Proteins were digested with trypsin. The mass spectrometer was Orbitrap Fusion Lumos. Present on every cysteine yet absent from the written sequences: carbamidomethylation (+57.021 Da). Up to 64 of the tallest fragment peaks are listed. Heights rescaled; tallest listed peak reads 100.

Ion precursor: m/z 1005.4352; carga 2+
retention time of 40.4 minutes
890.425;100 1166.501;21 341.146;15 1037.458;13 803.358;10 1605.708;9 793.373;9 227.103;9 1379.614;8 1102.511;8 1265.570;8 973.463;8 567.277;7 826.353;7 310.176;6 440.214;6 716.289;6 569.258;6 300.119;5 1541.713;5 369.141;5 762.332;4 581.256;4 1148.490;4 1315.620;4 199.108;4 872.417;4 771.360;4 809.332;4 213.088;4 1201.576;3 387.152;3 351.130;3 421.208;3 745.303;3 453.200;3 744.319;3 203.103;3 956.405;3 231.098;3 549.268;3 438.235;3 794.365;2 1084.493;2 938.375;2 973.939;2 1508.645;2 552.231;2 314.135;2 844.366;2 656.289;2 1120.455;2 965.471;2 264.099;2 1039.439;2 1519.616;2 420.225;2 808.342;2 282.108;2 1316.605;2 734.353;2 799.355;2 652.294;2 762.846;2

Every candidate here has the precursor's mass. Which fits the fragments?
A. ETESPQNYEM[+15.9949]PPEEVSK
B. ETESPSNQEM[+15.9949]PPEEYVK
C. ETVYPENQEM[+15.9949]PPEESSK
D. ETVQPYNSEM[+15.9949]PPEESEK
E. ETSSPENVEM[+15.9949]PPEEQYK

Final answer: E, ETSSPENVEM[+15.9949]PPEEQYK.

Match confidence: secure
What each peak is:
- y2, 310.18
- y3, 438.24
- y4, 567.28
- y6, 793.37
- y7, 890.43
- y8, 1037.46
- y9, 1166.50
- y10, 1265.57
- y11, 1379.61
- y12, 1508.65
- y13, 1605.71
- y13++, 803.36
- b2, 231.10
- b7, 745.30
- b8, 844.37
- b10, 1120.46
- y3-H2O, 420.23
- y3-NH3, 421.21
- y4-H2O, 549.27
- y7-H2O, 872.42
- y8-CH4SO, 973.46
- y9-CH4SO, 1102.51
- y9-H2O, 1148.49
- y10-CH4SO, 1201.58
- y11-CH4SO, 1315.62
- y13-CH4SO, 1541.71
- y13-CH4SO++, 771.36
- b2-H2O, 213.09
- b3-H2O, 300.12
- b4-H2O, 387.15
- b8-H2O, 826.35
- a2, 203.10
- int PE-CO, 199.11
- int PE, 227.10
- int SPE, 314.14
- int PEN, 341.15
- int PENV, 440.21
- int PPEE, 453.20
- int PENVE, 569.26
- int PPEEQ, 581.26
- int PENVEM[+15.9949], 716.29
- int PPEEQY, 744.32